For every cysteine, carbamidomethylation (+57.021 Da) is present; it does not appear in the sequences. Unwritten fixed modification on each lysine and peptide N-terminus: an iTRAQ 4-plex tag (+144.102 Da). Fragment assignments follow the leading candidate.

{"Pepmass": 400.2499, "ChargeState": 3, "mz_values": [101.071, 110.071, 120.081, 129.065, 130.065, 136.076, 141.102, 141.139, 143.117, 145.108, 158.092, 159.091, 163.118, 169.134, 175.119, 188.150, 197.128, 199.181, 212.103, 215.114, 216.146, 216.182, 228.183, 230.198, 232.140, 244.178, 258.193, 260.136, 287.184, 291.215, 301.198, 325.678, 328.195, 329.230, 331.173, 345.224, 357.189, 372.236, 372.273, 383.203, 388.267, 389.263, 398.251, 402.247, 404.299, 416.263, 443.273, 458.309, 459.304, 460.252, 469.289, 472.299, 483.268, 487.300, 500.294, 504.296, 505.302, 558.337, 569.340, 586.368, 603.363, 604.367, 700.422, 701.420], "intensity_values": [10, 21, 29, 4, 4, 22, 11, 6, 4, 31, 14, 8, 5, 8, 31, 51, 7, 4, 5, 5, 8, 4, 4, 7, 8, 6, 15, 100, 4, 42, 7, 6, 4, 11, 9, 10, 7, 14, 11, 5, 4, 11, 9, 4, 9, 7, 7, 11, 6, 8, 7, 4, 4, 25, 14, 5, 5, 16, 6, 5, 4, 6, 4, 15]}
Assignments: Q immonium = 101.071, whole tag = 145.108, y1-NH3 = 158.092, y1 = 175.119, y2-NH3 = 215.114, a1 = 216.182, y2 = 232.140, b1 = 244.178, y3-NH3 = 328.195, y3 = 345.224, b2 = 372.236, y4 = 458.309, a3 = 472.299, b3-NH3 = 483.268, b3 = 500.294, y5-NH3 = 569.340, y5 = 586.368
Candidate: VQQIQLLGR - 99%
Theoretical neutral mass: 1197.7315 Da
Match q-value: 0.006
Protein: Golgi-associated PDZ and coiled-coil motif-containing protein (Gopc, Q8BH60)
Residues: 219-227
Species: Mus musculus
Measured neutral mass: 1197.728 Da

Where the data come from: The origin of the sample is Mus musculus. Recorded for this sample: material: sperm; itraq mix: Cmtm4 knockout and wild type. Protease used: trypsin. Instrument: Q Exactive.